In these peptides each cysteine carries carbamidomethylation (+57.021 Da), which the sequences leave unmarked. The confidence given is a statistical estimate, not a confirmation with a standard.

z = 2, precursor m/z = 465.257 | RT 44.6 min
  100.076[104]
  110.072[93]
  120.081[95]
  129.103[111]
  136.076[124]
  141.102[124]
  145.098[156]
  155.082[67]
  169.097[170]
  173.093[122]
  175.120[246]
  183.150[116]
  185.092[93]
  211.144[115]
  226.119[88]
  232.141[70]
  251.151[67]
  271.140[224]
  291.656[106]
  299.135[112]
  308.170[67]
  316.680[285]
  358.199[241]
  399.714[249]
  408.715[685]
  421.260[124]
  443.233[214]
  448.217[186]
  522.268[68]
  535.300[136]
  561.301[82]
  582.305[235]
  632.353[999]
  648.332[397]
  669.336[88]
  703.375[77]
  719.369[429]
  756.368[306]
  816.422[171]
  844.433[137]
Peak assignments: y1 (175.120) | y2 (232.141) | y4 (448.217) | y5 (561.301) | y6 (648.332) | y7 (719.369) | y8 (816.422) | y8 2+ (408.715) | b2 (211.144) | y8-H2O 2+ (399.714) | a2 (183.150)
Likeliest peptide: LPASLSEGR
Match confidence: confident
Mods: none; Chemical formula: C39H68N12O14; Calculated mass: 928.4978 Da; Bond coverage: 7 of 8; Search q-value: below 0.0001; Protein: Mucin-2 (Fcgbp, E9Q9C6); Organism: Mus musculus; Measured neutral mass: 928.499 Da; Residues the ladder does not order: S6-E7

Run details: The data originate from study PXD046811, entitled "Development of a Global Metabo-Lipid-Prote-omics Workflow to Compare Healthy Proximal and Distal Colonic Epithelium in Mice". In terms of species, the sample is from Mus musculus. Recorded for this sample: genotype: wild type; health: healthy. The protease used was trypsin. MS2 spectra: HCD, acquired on Q Exactive HF-X.